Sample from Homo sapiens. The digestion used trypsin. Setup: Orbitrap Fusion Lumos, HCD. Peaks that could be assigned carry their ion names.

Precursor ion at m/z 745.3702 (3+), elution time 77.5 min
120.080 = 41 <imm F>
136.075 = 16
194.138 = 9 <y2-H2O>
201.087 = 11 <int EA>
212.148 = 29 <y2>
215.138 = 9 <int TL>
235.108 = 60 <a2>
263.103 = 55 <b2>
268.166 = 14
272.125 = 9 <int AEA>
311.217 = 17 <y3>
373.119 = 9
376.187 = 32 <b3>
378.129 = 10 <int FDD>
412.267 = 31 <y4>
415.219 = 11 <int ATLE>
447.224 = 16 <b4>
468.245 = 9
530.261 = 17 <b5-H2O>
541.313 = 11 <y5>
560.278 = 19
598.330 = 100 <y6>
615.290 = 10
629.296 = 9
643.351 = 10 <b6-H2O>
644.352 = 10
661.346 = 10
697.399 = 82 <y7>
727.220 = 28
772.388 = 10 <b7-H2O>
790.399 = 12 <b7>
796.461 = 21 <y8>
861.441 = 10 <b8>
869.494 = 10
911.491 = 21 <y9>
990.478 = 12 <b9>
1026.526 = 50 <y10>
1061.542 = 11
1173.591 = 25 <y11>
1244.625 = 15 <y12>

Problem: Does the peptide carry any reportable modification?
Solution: Yes, list a heavy SILAC label on K21.

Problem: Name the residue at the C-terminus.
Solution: Residue: lysine (K).

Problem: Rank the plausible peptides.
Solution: DFIATLEAEAFDDVVGETVGK(+8.01) (99%)

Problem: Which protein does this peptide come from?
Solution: Microtubule-associated protein 4 (MAP4, P27816), residues 24 to 44.

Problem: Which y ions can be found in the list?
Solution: y2, y3, y4, y5, y6, y7, y8, y9, y10, y11 and y12.

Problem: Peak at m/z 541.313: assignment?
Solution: The peak at m/z 541.313 comes from y5, that is, the last 5 residues (ETVGK), charge 1+.

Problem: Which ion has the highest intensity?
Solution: The peak at m/z 598.330 comes from y6, that is, the last 6 residues (GETVGK), charge 1+.